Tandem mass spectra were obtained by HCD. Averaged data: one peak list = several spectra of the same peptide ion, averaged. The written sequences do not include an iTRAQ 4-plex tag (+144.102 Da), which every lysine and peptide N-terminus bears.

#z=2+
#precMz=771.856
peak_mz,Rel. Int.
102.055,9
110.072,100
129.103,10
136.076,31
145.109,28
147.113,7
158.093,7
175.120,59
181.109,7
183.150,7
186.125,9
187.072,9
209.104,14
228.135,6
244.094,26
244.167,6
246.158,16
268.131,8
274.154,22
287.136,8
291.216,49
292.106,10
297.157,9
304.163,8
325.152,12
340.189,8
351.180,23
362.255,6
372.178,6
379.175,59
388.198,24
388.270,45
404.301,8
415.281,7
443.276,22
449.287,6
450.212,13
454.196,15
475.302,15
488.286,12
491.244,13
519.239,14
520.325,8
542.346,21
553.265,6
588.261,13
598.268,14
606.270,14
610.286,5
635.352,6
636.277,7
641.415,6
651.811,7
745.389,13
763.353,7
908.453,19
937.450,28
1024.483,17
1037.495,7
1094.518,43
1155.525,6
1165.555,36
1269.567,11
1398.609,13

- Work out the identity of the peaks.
  y1 +R (175.120); y2 +E (304.163); y4 +YM (598.268); y7 +PIE (937.450); y8 +S (1024.483); y9 +M (1155.525); y10 +N (1269.567); b1 +E (274.154); b2 +N (388.198); b3 +M (519.239); b4 +S (606.270); y1-NH3 (158.093); y2-NH3 (287.136); b4-H2O (588.261); a1 (246.158); a3 (491.244); precursor-NH3^2 (763.353); int. PIE (340.189); imm E (102.055); imm Y (136.076); whole tag (145.109)

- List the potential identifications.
  1. ENMSPIEYMER - confident

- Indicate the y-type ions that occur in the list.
  y1, y2, y4, y7, y8, y9 and y10.